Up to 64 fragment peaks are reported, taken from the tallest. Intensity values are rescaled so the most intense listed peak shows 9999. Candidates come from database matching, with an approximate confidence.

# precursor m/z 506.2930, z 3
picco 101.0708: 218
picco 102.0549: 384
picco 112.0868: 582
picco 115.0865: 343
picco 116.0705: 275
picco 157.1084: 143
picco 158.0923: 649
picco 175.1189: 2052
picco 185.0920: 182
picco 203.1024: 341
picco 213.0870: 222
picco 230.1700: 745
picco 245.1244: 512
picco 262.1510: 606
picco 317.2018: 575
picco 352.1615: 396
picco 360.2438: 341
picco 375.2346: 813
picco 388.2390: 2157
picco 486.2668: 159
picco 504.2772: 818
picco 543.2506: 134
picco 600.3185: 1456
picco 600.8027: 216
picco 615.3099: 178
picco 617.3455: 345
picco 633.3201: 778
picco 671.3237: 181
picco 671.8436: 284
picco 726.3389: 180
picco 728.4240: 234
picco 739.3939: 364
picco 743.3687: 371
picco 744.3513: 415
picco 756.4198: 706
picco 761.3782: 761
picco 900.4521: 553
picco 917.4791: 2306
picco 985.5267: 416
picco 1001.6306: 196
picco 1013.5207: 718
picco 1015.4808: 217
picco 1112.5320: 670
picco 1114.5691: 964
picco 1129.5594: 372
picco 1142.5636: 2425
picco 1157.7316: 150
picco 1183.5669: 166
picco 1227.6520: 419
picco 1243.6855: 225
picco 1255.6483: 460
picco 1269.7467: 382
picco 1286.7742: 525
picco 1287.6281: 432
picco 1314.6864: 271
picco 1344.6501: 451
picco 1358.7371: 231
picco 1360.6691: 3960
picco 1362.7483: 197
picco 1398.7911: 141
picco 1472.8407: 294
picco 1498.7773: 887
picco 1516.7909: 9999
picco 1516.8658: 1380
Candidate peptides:
* [+229.1629]-SAILSAQSAANVR - 0.75
* something unlisted - 0.25
Fragment matches: b2 388.24, y1 175.12, precursor 1516.87, intact tag 230.17, y1-NH3 158.09, immonium R-NH3 112.09, b1 317.20, a2 360.24, b11 1243.69, immonium Q 101.07, y1-H2O 157.11

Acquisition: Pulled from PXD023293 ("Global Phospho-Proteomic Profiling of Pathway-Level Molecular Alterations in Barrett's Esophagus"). The sample was taken from Homo sapiens. Conditions of this sample: material: esophageal biopsy; multiplexed: Barrett's esophagus, paired adjacent normal and non-Barrett's control biopsies. The digestion used trypsin. The instrument was Q Exactive HF-X. Where isotope peaks gave a fragment's charge, it was converted to its singly charged m/z.